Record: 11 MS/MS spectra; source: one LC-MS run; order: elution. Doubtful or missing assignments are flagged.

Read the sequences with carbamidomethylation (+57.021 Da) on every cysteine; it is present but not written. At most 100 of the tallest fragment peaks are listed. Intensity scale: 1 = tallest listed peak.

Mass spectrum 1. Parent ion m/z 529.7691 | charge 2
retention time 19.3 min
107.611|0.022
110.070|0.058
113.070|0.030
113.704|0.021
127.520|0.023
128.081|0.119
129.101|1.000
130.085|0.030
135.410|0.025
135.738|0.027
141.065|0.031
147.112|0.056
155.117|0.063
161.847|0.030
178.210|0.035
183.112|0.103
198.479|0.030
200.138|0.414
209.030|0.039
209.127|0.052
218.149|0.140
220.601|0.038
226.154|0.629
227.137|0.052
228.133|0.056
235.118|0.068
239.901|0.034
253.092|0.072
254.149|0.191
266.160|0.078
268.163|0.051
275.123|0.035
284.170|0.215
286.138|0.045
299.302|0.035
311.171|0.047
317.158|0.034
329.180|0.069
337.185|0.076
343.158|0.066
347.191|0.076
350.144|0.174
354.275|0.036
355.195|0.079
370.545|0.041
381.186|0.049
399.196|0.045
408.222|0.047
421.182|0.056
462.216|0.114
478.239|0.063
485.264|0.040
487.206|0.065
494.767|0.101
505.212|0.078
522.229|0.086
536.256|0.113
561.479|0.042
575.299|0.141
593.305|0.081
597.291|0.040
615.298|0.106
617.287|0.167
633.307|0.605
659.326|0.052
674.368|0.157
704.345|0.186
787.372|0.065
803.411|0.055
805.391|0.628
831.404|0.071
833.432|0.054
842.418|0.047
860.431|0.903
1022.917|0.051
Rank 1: [Delta:H(2)C(2)]-NITAPHDHK
ID confidence: 90%
Error: -6.5 ppm | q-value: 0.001
Explained peaks: 110.070 (immonium H), 113.070 (a1), 129.101 (y1-H2O), 130.085 (y1-NH3), 141.065 (b1), 147.112 (y1), 226.154 (a2), 254.149 (b2), 266.160 (y2-H2O), 284.170 (y2), 317.158 (y5++), 337.185 (b3-H2O), 350.144 (int(PHD)), 355.195 (b3), 381.186 (y3-H2O), 399.196 (y3), 408.222 (b4-H2O), 421.182 (int(APHD)), 487.206 (int(PHDH)), 536.256 (y4), 615.298 (y5-H2O), 633.307 (y5), 704.345 (y6), 805.391 (y7)

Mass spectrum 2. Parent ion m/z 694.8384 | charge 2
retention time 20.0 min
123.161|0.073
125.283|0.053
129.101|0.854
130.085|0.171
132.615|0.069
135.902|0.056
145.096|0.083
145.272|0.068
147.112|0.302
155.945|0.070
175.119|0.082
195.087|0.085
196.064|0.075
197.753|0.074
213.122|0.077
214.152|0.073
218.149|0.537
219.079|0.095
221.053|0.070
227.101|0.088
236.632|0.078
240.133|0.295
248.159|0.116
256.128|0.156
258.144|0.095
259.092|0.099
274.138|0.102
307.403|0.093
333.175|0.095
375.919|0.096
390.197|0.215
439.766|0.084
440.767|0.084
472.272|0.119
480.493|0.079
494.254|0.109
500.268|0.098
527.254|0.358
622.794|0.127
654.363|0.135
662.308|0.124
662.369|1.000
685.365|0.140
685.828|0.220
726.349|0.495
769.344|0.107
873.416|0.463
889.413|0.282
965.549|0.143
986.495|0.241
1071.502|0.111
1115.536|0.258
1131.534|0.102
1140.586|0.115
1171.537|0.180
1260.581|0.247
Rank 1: no peptide assigned

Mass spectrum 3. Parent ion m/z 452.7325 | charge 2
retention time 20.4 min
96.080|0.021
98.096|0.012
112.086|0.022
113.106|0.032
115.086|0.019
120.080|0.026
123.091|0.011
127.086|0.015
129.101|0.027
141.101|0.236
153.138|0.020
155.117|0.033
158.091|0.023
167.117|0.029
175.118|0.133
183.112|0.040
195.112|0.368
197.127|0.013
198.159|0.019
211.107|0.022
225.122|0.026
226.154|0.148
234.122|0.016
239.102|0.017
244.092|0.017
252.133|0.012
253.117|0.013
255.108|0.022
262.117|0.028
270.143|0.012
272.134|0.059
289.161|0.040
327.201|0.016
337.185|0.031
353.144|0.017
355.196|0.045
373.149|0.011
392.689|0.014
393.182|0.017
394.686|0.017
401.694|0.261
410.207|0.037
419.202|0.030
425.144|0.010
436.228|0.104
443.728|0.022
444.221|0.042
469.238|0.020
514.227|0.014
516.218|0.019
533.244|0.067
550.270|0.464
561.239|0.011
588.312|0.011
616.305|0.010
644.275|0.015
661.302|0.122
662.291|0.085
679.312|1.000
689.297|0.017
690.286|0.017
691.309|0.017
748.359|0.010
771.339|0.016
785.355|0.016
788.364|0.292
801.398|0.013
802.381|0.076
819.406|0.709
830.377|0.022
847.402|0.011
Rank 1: [Delta:H(2)C(2)]-AKENFNR
ID confidence: 85%
Lower-ranked matches: something unlisted, 15%
Error: -6.4 ppm | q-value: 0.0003
Explained peaks: 112.086 (immonium R-NH3), 120.080 (immonium F), 158.091 (y1-NH3), 175.118 (y1), 198.159 (a2), 226.154 (b2), 234.122 (int(NF-CO)), 244.092 (int(EN)), 262.117 (int(NF)), 272.134 (y2-NH3), 289.161 (y2), 327.201 (a3), 337.185 (b3-H2O), 355.196 (b3), 419.202 (y3-NH3), 436.228 (y3), 443.728 (precursor-H2O++), 444.221 (precursor-NH3++), 469.238 (b4), 533.244 (y4-NH3), 550.270 (y4), 588.312 (a5), 616.305 (b5), 661.302 (y5-H2O), 662.291 (y5-NH3), 679.312 (y5)

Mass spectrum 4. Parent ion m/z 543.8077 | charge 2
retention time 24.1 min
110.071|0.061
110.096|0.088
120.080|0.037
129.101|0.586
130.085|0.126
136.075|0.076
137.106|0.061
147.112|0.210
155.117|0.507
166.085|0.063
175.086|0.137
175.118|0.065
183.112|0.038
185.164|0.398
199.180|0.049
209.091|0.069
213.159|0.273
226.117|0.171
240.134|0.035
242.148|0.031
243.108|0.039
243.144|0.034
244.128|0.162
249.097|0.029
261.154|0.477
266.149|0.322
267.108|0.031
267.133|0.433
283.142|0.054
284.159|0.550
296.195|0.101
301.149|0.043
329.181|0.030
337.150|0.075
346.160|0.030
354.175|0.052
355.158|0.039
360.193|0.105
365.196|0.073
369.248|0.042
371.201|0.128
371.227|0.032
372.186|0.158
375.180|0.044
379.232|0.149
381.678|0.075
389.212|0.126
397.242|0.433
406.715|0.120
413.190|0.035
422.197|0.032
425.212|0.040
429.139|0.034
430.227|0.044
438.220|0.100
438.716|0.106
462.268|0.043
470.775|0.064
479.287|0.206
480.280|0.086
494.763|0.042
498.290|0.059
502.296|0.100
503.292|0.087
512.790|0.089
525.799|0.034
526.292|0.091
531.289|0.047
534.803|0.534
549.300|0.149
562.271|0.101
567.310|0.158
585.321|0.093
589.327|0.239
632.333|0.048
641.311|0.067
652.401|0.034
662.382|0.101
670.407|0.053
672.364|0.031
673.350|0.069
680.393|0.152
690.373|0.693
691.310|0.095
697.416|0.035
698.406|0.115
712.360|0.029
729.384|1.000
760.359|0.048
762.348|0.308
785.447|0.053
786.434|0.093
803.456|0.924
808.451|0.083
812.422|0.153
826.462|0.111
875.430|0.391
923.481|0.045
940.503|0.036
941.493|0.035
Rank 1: [Delta:H(2)C(2)]-EKLTSLQNK
ID confidence: 90%
Error: -6.6 ppm | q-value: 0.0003
Explained peaks: 129.101 (y1-H2O), 130.085 (y1-NH3), 147.112 (y1), 242.148 (int(LQ)), 243.108 (int(QN)), 243.144 (y2-H2O), 244.128 (y2-NH3), 261.154 (y2), 266.149 (b2-H2O), 267.133 (b2-NH3), 284.159 (b2), 329.181 (int(SLQ)), 369.248 (a3), 371.201 (y3-H2O), 372.186 (y3-NH3), 379.232 (b3-H2O), 389.212 (y3), 397.242 (b3), 430.227 (int(TSLQ)), 480.280 (b4-H2O), 498.290 (b4), 502.296 (y4), 534.803 (precursor-H2O++), 567.310 (b5-H2O), 585.321 (b5), 589.327 (y5), 670.407 (a6), 672.364 (y6-H2O), 673.350 (y6-NH3), 680.393 (b6-H2O), 690.373 (y6), 698.406 (b6), 785.447 (y7-H2O), 786.434 (y7-NH3), 803.456 (y7), 808.451 (b7-H2O), 826.462 (b7), 923.481 (b8-NH3), 940.503 (b8)

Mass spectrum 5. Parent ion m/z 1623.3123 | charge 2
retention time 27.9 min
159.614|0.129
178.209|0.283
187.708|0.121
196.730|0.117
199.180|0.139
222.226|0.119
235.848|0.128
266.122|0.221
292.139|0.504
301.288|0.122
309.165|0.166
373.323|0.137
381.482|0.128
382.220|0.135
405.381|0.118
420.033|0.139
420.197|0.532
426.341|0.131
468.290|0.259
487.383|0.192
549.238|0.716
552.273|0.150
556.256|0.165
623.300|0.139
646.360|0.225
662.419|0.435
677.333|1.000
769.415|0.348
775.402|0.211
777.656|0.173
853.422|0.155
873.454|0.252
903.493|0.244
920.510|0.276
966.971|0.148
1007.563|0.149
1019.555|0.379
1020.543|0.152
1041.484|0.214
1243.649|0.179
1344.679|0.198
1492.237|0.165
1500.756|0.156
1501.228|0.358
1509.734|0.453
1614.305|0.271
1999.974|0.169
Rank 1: ILPGHQEKPVFNTYFETSHHLTAEHLAK picked at isotope +1
ID confidence: 70%
Lower-ranked matches: ILPGHQEKPVFN[Deamidated]TYFETSHHLTAEHLAK, 15%
Explained peaks, assuming the first: 199.180 (a2), 292.139 (int(PGH)), 420.197 (int(PGHQ)), 468.290 (y4), 549.238 (int(PGHQE)), 646.360 (b6), 677.333 (int(PGHQEK)), 769.415 (y7), 775.402 (b7), 903.493 (b8), 1019.555 (y9), 1243.649 (y11), 1344.679 (y12), 1501.228 (y26-NH3++), 1509.734 (y26++), 1614.305 (precursor-NH3++)

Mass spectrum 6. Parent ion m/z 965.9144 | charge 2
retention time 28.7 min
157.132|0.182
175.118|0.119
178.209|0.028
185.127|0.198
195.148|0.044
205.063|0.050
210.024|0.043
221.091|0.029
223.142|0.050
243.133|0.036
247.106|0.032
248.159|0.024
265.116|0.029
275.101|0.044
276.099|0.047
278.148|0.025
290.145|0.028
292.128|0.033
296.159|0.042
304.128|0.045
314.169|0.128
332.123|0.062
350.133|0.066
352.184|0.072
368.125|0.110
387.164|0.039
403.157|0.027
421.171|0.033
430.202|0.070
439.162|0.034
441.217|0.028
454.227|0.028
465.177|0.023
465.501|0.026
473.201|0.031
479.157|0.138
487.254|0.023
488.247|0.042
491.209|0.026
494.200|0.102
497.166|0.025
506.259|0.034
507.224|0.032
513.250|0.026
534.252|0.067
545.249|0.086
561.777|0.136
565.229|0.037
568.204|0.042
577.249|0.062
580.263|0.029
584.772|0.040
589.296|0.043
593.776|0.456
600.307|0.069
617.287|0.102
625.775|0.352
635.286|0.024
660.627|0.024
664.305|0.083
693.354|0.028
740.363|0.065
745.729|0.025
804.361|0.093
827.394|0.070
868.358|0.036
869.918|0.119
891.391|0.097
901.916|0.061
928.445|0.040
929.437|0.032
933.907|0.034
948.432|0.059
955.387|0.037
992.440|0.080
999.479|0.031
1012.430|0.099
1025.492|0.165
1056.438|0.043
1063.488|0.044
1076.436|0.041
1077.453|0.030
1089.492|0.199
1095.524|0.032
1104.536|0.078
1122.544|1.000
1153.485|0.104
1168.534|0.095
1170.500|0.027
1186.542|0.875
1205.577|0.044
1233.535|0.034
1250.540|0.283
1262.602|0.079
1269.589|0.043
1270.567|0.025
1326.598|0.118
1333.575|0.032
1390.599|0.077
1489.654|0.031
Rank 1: ALEYGM[Oxidation]PPTSGM[Dioxidation]GIGMDR
ID confidence: 70%
Lower-ranked matches: ALEYGM[Oxidation]PPTSGMGIGM[Dioxidation]DR, 20%
Explained peaks, assuming the first: 157.132 (a2), 175.118 (y1), 185.127 (b2), 290.145 (y2), 296.159 (b3-H2O), 314.169 (b3), 332.123 (int(EYG-H2O)), 350.133 (int(EYG)), 368.125 (int(YGM[Oxidation])), 465.177 (int(YGM[Oxidation]P)), 497.166 (int(EYGM[Oxidation])), 506.259 (a5), 534.252 (b5), 577.249 (y11++), 617.287 (b6-CH4SO), 625.775 (y12++), 868.358 (y8), 955.387 (y9), 1056.438 (y10), 1153.485 (y11), 1250.540 (y12), 1333.575 (y13-CH4SO), 1390.599 (y14-CH4SO)

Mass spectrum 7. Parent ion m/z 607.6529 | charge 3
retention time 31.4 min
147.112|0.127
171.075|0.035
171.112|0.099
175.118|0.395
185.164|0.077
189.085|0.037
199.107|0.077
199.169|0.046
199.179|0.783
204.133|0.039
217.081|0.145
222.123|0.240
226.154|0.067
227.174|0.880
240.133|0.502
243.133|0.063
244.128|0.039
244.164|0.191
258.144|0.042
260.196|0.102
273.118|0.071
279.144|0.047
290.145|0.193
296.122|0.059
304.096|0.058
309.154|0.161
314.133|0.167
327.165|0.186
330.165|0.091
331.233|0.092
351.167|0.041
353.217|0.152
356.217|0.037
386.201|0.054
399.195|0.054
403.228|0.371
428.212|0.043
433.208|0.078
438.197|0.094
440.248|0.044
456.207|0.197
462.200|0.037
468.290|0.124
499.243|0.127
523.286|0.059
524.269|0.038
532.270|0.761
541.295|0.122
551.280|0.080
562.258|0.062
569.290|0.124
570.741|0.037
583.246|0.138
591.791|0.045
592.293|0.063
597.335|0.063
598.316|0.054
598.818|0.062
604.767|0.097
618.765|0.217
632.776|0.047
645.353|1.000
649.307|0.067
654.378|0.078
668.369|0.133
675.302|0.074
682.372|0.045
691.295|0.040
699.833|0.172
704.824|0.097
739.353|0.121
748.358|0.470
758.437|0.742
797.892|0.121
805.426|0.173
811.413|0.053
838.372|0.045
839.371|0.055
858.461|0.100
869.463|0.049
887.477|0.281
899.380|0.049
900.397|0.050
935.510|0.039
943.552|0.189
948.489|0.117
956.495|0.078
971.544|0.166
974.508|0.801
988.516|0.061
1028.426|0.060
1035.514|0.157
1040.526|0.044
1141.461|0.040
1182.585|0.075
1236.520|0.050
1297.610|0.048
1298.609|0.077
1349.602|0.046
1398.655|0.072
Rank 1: ILVPTDFSE[Methyl]HAEHALK
ID confidence: 90%
Molecular formula: C83H129N21O25 | Error: -5.5 ppm | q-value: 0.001
Explained peaks: 147.112 (y1), 199.179 (a2), 227.174 (b2), 260.196 (y2), 296.122 (int(PTD-H2O)), 314.133 (int(PTD)), 331.233 (y3), 468.290 (y4), 499.243 (y13+++), 591.791 (y10++), 592.293 (y10++ M+1), 597.335 (y5), 649.307 (y11++), 668.369 (y6), 699.833 (y12++), 739.353 (y13-H2O++), 748.358 (y13++), 797.892 (y14++), 805.426 (y7), 948.489 (y8), 1035.514 (y9), 1182.585 (y10), 1297.610 (y11), 1298.609 (y11 M+1), 1398.655 (y12)

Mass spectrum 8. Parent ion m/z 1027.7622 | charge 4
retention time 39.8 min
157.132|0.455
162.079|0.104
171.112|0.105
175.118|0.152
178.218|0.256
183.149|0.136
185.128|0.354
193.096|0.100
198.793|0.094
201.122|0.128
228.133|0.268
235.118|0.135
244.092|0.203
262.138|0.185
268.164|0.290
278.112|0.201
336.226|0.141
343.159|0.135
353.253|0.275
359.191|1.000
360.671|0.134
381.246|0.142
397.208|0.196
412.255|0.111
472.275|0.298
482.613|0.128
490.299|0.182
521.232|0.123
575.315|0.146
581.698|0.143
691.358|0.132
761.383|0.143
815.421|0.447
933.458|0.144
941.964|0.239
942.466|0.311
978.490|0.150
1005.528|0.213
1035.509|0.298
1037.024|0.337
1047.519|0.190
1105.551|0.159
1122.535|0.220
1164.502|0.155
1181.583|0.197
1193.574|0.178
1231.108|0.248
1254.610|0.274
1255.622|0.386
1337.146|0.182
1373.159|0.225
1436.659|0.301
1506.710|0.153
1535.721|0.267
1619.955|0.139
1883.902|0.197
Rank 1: ALINYFLDKNTAAGYNEVQVPHLVNEASGYGTGQLPDK picked at isotope +1
ID confidence: 85%
Lower-ranked matches: something unlisted, 15%
Molecular formula: C184H280N48O59 | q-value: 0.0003
Explained peaks: 157.132 (a2), 185.128 (b2), 228.133 (int(IN)), 235.118 (int(PH)), 244.092 (int(NE)), 262.138 (y2), 278.112 (int(NY)), 343.159 (int(NEV)), 359.191 (y3), 412.255 (b4), 472.275 (y4), 575.315 (b5), 815.421 (y8), 933.458 (b8-NH3), 941.964 (y18++), 942.466 (y18++ M+1), 978.490 (y9), 1035.509 (y10), 1122.535 (y11), 1193.574 (y12), 1436.659 (y14), 1506.710 (y29-NH3++), 1535.721 (y15)

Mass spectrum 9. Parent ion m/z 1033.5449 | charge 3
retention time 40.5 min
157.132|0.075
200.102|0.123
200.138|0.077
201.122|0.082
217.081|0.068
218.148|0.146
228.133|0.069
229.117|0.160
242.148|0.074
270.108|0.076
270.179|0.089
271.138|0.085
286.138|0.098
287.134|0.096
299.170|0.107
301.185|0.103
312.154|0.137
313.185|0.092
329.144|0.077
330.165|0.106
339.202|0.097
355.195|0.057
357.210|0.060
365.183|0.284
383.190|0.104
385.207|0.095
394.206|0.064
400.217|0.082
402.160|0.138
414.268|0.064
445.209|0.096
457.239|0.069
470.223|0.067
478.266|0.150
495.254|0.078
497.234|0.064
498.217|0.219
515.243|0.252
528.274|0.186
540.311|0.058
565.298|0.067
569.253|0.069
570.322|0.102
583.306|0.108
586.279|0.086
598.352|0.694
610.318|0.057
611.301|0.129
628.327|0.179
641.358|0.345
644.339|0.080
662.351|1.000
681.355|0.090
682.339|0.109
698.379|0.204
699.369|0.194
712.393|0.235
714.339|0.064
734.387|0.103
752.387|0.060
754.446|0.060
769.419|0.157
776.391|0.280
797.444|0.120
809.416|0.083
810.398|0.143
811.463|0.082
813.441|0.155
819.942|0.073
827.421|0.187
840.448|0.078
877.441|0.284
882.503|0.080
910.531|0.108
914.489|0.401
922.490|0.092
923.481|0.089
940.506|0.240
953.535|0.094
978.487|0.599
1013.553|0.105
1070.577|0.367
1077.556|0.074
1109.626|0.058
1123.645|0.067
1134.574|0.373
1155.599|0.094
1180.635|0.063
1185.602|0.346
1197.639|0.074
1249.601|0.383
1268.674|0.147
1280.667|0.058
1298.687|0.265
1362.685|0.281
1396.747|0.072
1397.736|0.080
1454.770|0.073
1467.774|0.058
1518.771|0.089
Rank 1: IDTANLAQIKEAQALGVLDGVTTNPSLM[Oxidation]AK
ID confidence: 99%
Molecular formula: C133H228N36O46S | Error: -6.5 ppm | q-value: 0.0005
Explained peaks: 200.102 (int(AQ)), 200.138 (y2-H2O), 201.122 (a2), 217.081 (int(DT)), 218.148 (y2), 228.133 (int(NL)), 229.117 (b2), 242.148 (int(QI)), 270.179 (int(LGV)), 271.138 (int(AQA)), 286.138 (int(LDG)), 287.134 (int(TAN)), 299.170 (int(ANL)), 301.185 (y3-CH4SO), 312.154 (b3-H2O), 313.185 (int(LAQ)), 329.144 (int(EAQ)), 330.165 (b3), 365.183 (y3), 383.190 (b4-H2O), 385.207 (int(GVLD)), 400.217 (int(TANL)), 402.160 (int(DTAN)), 414.268 (y4-CH4SO), 445.209 (int(PSLM[Oxidation])), 457.239 (int(KEAQ)), 478.266 (y4), 497.234 (b5-H2O), 498.217 (b5-NH3), 515.243 (b5), 565.298 (y5), 598.352 (y6-CH4SO), 610.318 (b6-H2O), 611.301 (b6-NH3), 628.327 (b6), 644.339 (y6-H2O), 662.351 (y6), 681.355 (b7-H2O), 682.339 (b7-NH3), 699.369 (b7), 712.393 (y7-CH4SO), 734.387 (b14++), 776.391 (y7), 809.416 (b8-H2O), 810.398 (b8-NH3), 813.441 (y8-CH4SO), 827.421 (b8), 877.441 (y8), 914.489 (y9-CH4SO), 922.490 (b9-H2O), 923.481 (b9-NH3), 940.506 (b9), 978.487 (y9), 1013.553 (y10-CH4SO), 1070.577 (y11-CH4SO), 1077.556 (y10), 1134.574 (y11), 1185.602 (y12-CH4SO), 1197.639 (b11), 1249.601 (y12), 1268.674 (b12), 1298.687 (y13-CH4SO), 1362.685 (y13), 1396.747 (b13), 1454.770 (y15-CH4SO), 1467.774 (b14), 1518.771 (y15)

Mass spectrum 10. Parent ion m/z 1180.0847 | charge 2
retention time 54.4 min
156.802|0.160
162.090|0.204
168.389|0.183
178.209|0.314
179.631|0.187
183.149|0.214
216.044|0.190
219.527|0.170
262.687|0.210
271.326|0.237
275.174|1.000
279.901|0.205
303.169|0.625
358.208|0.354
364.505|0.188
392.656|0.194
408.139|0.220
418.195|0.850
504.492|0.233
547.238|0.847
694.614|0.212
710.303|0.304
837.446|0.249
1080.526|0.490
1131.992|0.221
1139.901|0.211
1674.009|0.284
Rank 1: [Delta:H(2)C(2)]-YLDEYPIFLVGADYNQTALK
ID confidence: 40%
Lower-ranked matches: something unlisted, 60%
Explained peaks: 162.090 (a1), 275.174 (a2), 303.169 (b2), 358.208 (int(PIF)), 408.139 (int(DEY)), 418.195 (b3), 547.238 (b4), 710.303 (b5), 837.446 (y7), 1080.526 (y10)

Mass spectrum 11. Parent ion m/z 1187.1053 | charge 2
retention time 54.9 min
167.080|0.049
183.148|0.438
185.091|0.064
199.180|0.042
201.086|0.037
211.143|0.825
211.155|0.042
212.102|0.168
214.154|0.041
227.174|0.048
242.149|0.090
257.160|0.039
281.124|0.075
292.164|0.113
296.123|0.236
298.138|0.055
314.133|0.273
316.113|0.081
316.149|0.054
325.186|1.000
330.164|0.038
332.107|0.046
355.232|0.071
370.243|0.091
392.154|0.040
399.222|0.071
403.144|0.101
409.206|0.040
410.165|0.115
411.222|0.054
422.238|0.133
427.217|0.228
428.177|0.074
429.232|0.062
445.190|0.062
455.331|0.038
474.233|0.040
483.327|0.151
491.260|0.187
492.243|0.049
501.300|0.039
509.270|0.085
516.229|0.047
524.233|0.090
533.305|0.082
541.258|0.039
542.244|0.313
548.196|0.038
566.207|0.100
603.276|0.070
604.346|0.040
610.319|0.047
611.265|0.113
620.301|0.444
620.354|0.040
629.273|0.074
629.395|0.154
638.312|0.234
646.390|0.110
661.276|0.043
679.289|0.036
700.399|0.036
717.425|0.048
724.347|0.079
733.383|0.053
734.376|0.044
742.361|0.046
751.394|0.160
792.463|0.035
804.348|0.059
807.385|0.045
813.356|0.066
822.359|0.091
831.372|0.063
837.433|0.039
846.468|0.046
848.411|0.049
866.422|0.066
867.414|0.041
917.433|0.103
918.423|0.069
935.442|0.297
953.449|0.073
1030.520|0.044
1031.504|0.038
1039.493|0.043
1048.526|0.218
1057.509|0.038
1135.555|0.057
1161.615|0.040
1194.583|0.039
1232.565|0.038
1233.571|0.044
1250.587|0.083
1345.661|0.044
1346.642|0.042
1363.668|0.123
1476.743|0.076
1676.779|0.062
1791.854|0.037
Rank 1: [Delta:H(2)C(2)]-IANPSEIDSLLSDEAYKQLIGA
ID confidence: 90%
Error: -6.3 ppm | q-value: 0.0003
Explained peaks: 167.080 (int(PS-H2O)), 183.148 (a2), 185.091 (int(PS)), 199.180 (int(LL-CO)), 201.086 (int(EA)), 211.143 (b2), 212.102 (int(NP)), 227.174 (int(LL)), 242.149 (y3-H2O), 257.160 (int(KQ)), 292.164 (int(YK)), 296.123 (int(PSE-H2O)), 298.138 (int(IDS-H2O)), 314.133 (int(PSE)), 316.113 (int(DEA)), 316.149 (int(IDS)), 325.186 (b3), 330.164 (int(SEI)), 332.107 (int(SDE)), 355.232 (y4-H2O), 370.243 (int(KQL)), 403.144 (int(SDEA)), 422.238 (b4), 427.217 (int(PSEI)), 428.177 (int(NPSE)), 429.232 (int(IDSL)), 445.190 (int(SEID)), 483.327 (int(KQLI)), 491.260 (b5-H2O), 492.243 (b5-NH3), 501.300 (y5), 509.270 (b5), 533.305 (int(YKQL)), 542.244 (int(PSEID)), 610.319 (a6), 620.301 (b6-H2O), 629.273 (int(PSEIDS)), 629.395 (y6), 638.312 (b6), 733.383 (b7-H2O), 751.394 (b7), 792.463 (y7), 846.468 (y8-NH3), 848.411 (b8-H2O), 866.422 (b8), 935.442 (b9-H2O), 953.449 (b9), 1048.526 (b10-H2O), 1161.615 (b11-H2O), 1363.668 (b13-H2O)

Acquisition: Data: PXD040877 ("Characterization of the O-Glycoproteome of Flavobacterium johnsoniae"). Species sampled: Flavobacterium johnsoniae UW101. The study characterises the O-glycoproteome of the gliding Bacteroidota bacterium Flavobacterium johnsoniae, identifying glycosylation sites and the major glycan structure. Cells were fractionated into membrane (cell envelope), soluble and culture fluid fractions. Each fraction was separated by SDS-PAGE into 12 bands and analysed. Sample details: strain: UW101; material: soluble fraction; extract: SDS-PAGE gel bands, trypsin digest. Peptides were produced with trypsin as the protease. Run on Orbitrap Fusion Lumos.